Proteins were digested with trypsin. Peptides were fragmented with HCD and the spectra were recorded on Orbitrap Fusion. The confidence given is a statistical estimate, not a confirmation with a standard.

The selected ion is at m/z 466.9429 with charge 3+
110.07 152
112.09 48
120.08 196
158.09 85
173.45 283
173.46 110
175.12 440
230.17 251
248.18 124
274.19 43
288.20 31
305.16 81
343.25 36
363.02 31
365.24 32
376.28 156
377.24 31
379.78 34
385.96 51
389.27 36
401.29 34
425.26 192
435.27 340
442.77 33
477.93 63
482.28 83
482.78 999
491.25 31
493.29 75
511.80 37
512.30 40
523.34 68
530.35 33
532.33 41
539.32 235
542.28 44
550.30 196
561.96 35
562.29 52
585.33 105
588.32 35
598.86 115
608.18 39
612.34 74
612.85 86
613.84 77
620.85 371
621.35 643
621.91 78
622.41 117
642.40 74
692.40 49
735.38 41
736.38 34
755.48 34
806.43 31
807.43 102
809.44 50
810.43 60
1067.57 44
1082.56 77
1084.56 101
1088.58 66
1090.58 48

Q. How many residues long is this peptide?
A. A total of 7 residues.

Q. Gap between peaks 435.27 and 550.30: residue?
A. Observed difference: 115.03. Matching residue: aspartate (D). Residue mass: 115.03.

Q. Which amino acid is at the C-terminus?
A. Arginine [R].

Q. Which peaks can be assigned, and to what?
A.
175.12  y1
435.27  y3
550.30  y4
511.80  y6²⁺
377.24  b1
425.26  b3²⁺
482.78  b4²⁺
539.32  b5²⁺
612.85  b6²⁺
158.09  y1-NH3
305.16  y2-NH3
588.32  int K[+229.1629]DD
112.09  imm(R-NH3)
120.08  imm(F)
230.17  whole tag
512.30  y6²⁺ isotope

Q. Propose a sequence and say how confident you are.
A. [+229.1629]-FK[+229.1629]DDLFR
Est. probability: 99%